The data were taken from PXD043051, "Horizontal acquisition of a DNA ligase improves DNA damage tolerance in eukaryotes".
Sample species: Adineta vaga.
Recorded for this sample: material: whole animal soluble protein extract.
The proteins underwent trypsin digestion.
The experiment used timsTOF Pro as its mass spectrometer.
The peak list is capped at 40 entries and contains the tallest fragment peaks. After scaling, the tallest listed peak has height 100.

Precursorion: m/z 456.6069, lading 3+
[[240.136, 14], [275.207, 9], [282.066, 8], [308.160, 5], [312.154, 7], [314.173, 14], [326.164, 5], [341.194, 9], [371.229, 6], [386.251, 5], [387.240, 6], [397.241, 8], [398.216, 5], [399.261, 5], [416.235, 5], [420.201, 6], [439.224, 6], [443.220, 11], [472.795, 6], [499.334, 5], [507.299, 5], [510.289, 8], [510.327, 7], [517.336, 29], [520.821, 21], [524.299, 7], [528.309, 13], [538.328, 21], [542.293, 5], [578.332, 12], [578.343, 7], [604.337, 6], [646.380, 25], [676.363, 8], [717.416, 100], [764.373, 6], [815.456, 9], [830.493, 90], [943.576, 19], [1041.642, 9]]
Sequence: IVDPVLVDIEKK
Confidence in the match: highly likely
Other contenders: n/a
Mods: none
Molecular formula: C63H110N14O19
Matched intensity: 18%
Bonds covered: 6 of 11
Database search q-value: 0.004
Protein match: glucose-6-phosphate dehydrogenase (NADP(+)) (XAT740_LOCUS9008, A0A814B1K5)
Protein positions: 154-165
Order taken from the database: I1-V2, L6-D8, I9-E10
Peak annotations:
517.336	y4
520.821	y9^2
943.576	y8
578.332	y10^2
275.207	y2
524.299	b5